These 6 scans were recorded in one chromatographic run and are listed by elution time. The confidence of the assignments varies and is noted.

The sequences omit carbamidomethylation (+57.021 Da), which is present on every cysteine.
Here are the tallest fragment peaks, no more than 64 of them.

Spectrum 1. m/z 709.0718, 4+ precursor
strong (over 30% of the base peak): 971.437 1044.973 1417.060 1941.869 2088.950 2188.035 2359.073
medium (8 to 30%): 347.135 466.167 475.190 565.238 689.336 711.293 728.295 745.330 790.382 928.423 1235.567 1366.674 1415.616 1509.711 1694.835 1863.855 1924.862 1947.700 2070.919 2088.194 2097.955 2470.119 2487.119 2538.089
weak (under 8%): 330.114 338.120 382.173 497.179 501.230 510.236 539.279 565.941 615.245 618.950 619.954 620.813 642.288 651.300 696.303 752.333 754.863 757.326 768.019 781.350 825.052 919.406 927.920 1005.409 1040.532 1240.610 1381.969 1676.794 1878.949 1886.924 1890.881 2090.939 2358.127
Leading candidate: W[+31.9898]QQGNVFSCSVMHEALHNHYTQK
Match confidence: 0.90
Alternatives: none close
Error: +3.0 ppm
Residues whose order the peaks leave open: W1-Q2, S10-V11, E14-A15, L16-H17, N18-H19, Y20-K23
Ion assignments: 2088.950 y17 | 1941.869 y16 | 1044.973 y17++ | 2188.035 y18 | 2359.073 y20 | 971.437 y16++ | 745.330 b6 | 1694.835 y14 | 2470.119 y21-NH3 | 2070.919 y17-H2O | 2487.119 y21 | 347.135 b2 | 790.382 y6 | 1235.567 y21-NH3++ | 689.336 y11++ | 728.295 b6-NH3 | 475.190 b3 | 1924.862 y16-NH3 | 539.279 y4 | 620.813 y10++ | 754.863 y12++ | 1676.794 y14-H2O | 330.114 b2-NH3 | 768.019 y19+++ | 618.950 y15+++ | 1240.610 y10 | 1040.532 y8 | 919.406 y15-NH3++ | 927.920 y15++

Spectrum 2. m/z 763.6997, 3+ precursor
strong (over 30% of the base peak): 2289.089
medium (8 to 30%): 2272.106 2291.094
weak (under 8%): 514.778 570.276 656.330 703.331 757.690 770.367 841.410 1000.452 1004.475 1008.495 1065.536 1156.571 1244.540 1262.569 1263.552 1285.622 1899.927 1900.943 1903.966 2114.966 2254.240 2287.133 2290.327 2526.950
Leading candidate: CLDGTRKPVEEYANCHLAR
Match confidence: 0.99
Alternatives: none close
Error: -0.8 ppm
Residues whose order the peaks leave open: C1-L2, G4-R6, K7-V9, C15-A18
Ion assignments: 2289.089 prec | 770.367 y6 | 1900.943 y16 | 1285.622 b11 | 841.410 y7 | 1008.495 y17++ | 1156.571 b10 | 2114.966 b18 | 656.330 y5 | 1244.540 y10-H2O | 1004.475 y8 | 1262.569 y10 | 703.331 b6 | 757.690 prec-H2O+++ | 570.276 b10-NH3++

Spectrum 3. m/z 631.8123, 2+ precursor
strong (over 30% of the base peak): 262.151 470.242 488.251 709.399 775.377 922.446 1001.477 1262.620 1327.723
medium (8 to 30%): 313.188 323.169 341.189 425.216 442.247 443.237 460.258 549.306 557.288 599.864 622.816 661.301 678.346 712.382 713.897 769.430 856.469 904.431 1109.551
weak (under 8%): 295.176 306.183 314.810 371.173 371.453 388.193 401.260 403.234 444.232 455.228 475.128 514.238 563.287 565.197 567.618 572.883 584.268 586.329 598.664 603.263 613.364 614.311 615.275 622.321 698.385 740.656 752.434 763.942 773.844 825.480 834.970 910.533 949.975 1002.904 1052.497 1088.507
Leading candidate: GLP[+15.9949]GFP[+15.9949]GFPGER
Match confidence: 0.15
Alternatives: GLP[+15.9949]GFPGFP[+15.9949]GER (prob. 0.15); none of these (prob. 0.70)
Localization is not certain.
Ion assignments (first sequence): 775.377 y7 | 1262.620 prec | 470.242 b5-H2O | 922.446 y8 | 488.251 b5 | 460.258 a5 | 323.169 b4-H2O | 622.816 prec-H2O++ | 904.431 y8-H2O | 388.193 y7++ | 1088.507 b11

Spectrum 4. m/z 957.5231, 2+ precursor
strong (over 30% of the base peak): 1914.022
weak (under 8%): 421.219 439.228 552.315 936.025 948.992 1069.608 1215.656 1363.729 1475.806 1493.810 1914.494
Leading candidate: SLHTLFGDKLCT[-18.0106]VATLR
Match confidence: 0.15
Alternatives: SLHTLFGDKLCTVAT[-18.0106]LR (prob. 0.15); SLHTLFGD[-18.0106]KLCTVATLR (prob. 0.10); none of these (prob. 0.60)
Localization is not certain.
Ion assignments (first sequence): 1914.022 prec | 948.992 prec-NH3++ | 1215.656 y11 | 439.228 b4 | 552.315 b5 | 421.219 b4-H2O | 1475.806 y13

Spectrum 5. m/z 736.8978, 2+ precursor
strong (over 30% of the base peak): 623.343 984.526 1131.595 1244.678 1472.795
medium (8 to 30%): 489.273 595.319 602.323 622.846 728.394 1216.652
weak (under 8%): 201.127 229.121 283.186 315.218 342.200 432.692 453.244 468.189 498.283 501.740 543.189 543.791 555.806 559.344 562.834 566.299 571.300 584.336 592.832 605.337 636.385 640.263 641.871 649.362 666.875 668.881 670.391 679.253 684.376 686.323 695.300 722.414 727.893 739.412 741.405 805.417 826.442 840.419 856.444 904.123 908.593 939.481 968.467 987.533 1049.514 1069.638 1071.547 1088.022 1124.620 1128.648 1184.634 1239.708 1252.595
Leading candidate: DLLFKDS[-18.0106]AHGFLK
Match confidence: 0.30
Alternatives: none of these (prob. 0.70)
Ion assignments: 1131.595 y10 | 1472.795 prec | 984.526 y9 | 1244.678 y11 | 622.846 y11++ | 728.394 prec-NH3++ | 489.273 b4 | 342.200 b3 | 229.121 b2 | 201.127 a2 | 741.405 y7 | 1049.514 b10-NH3 | 856.444 y8 | 566.299 y10++ | 727.893 prec-H2O++ | 670.391 y12-H2O++

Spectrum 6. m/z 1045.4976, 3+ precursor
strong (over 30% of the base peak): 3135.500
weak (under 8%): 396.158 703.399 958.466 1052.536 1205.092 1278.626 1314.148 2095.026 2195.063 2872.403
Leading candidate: none found

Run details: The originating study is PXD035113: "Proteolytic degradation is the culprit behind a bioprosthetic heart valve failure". The specimen is from Homo sapiens. Digestion enzyme: trypsin. Data acquired on maXis.